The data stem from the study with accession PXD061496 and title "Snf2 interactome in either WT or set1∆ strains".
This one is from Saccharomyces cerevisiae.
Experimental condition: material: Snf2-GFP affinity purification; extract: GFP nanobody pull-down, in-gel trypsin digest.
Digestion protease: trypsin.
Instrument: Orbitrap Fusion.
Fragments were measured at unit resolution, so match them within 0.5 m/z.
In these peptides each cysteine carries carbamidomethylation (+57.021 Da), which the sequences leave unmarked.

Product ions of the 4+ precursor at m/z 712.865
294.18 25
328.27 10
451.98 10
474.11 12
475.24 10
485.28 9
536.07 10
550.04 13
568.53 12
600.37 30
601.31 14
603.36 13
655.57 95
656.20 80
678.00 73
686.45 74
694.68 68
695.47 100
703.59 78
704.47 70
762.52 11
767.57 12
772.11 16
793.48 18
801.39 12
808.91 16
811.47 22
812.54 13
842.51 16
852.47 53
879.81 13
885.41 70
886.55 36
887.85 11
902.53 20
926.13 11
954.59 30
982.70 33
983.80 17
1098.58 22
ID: GHVLQFEWHQNSLLTNTHPNFLSK as its M+1 isotope
Chance of being right: 0.80
Observed mass: 2847.431 Da (M+1 peak)
Labelled peaks:
294.18 25 b3
328.27 10 none
451.98 10 none
474.11 12 none
475.24 10 none
485.28 9 none
536.07 10 none
550.04 13 none
568.53 12 none
600.37 30 none
601.31 14 none
603.36 13 none
655.57 95 none
656.20 80 none
678.00 73 none
686.45 74 none
694.68 68 none
695.47 100 none
703.59 78 none
704.47 70 none
762.52 11 none
767.57 12 none
772.11 16 y19+++
793.48 18 y14++ or b7-H2O
801.39 12 none
808.91 16 none
811.47 22 b7
812.54 13 b7 13C
842.51 16 y7
852.47 53 y21+++
879.81 13 none
885.41 70 y22+++
886.55 36 none
887.85 11 none
902.53 20 none
926.13 11 y16++
954.59 30 none
982.70 33 none
983.80 17 none
1098.58 22 none